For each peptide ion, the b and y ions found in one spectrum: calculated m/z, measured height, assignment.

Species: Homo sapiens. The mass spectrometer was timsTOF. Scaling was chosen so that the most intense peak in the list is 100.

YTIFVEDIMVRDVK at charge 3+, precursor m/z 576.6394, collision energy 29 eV
* 981.493,"30" = b8
* 868.409,"23" = b7
* 860.502,"24" = y7
* 747.418,"100" = y6
* 684.355,"62" = b11²⁺

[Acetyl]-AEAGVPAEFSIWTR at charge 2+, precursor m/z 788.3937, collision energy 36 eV
* 1333.690,"11" = y12
* 1262.653,"26" = y11
* 1205.631,"15" = y10
* 1106.563,"100" = y9
* 1009.510,"12" = y8
* 938.473,"8" = y7
* 809.430,"18" = y6
* 767.357,"28" = b8
* 662.362,"49" = y5
* 575.330,"12" = y4
* 567.277,"22" = b6
* 470.225,"67" = b5
* 462.246,"27" = y3
* 371.156,"85" = b4
* 314.135,"51" = b3
* 276.167,"12" = y2

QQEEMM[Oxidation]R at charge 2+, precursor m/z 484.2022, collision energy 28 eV
* 839.339,"68" = y6
* 711.280,"100" = y5
* 582.237,"58" = y4
* 453.195,"63" = y3
* 322.154,"86" = y2

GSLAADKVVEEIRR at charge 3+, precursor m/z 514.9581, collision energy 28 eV
* 1028.621,"10" = y8
* 970.520,"23" = b10
* 900.526,"7" = y7
* 801.458,"7" = y6
* 743.423,"13" = y13²⁺
* 742.409,"11" = b8
* 702.389,"28" = y5
* 699.907,"13" = y12²⁺
* 684.878,"17" = b13²⁺
* 643.365,"100" = y11²⁺
* 643.341,"42" = b7
* 607.846,"44" = y10²⁺
* 573.347,"7" = y4
* 572.328,"21" = y9²⁺
* 514.814,"56" = y8²⁺
* 450.767,"17" = y7²⁺
* 444.304,"11" = y3
* 329.182,"19" = b4
* 258.145,"25" = b3

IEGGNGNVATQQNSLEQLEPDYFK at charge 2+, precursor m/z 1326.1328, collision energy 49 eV
* 1483.714,"30" = b15
* 1281.636,"51" = y10
* 1169.555,"51" = b12
* 1168.552,"40" = y9
* 812.390,"37" = b9
* 741.353,"33" = b8
* 669.324,"100" = y5

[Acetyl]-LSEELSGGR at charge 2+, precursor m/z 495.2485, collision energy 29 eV
* 834.395,"32" = y8
* 758.357,"29" = b7
* 747.363,"100" = y7
* 618.321,"44" = y6
* 501.219,"15" = b4
* 489.278,"45" = y5
* 376.194,"37" = y4
* 372.177,"34" = b3
* 289.162,"43" = y3
* 243.134,"25" = b2

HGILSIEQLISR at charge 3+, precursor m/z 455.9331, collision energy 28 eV
* 991.557,"21" = b9
* 878.473,"44" = b8
* 750.414,"27" = b7
* 745.420,"80" = y6
* 621.372,"35" = b6
* 616.378,"23" = y5
* 508.288,"92" = b5
* 488.319,"100" = y4
* 473.272,"29" = y8²⁺
* 421.256,"44" = b4
* 375.235,"40" = y3
* 308.172,"50" = b3
* 262.151,"37" = y2

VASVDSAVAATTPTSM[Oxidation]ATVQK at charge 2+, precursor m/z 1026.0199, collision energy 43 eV
* 1322.662,"94" = y13
* 1180.588,"44" = y11
* 1079.540,"86" = y10
* 1073.547,"36" = b12
* 978.492,"47" = y9
* 800.415,"66" = b9
* 729.378,"100" = b8
* 630.309,"51" = b7

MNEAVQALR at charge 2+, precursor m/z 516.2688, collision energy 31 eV
* 900.490,"22" = y8
* 857.419,"7" = b8
* 786.447,"74" = y7
* 673.297,"12" = b6
* 657.404,"54" = y6
* 586.367,"32" = y5
* 545.239,"12" = b5
* 487.299,"100" = y4
* 446.170,"15" = b4
* 375.133,"16" = b3
* 359.240,"12" = y3
* 288.203,"20" = y2
* 246.091,"28" = b2

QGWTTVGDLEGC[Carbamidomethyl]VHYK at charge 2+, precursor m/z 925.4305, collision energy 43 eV
* 1276.599,"49" = y11
* 1177.531,"100" = y10
* 1120.509,"36" = y9
* 1005.482,"43" = y8
* 892.398,"28" = y7
* 763.356,"32" = y6
* 574.262,"36" = b5
* 473.214,"43" = b4
* 447.235,"51" = y3

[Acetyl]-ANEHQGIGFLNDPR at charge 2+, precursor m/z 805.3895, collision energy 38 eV
* 1382.681,"40" = y12
* 1338.607,"27" = b12
* 1223.580,"17" = b11
* 1116.580,"28" = y10
* 996.453,"18" = b9
* 988.521,"31" = y9
* 931.500,"44" = y8
* 849.385,"22" = b8
* 818.416,"30" = y7
* 792.363,"89" = b7
* 622.258,"100" = b5
* 614.326,"29" = y5
* 494.199,"39" = b4
* 272.172,"50" = y2

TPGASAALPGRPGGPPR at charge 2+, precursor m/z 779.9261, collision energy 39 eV
* 1003.580,"60" = y10
* 979.532,"57" = b11
* 890.495,"92" = y9
* 669.357,"100" = b8
* 369.224,"81" = y3
* 327.166,"84" = b4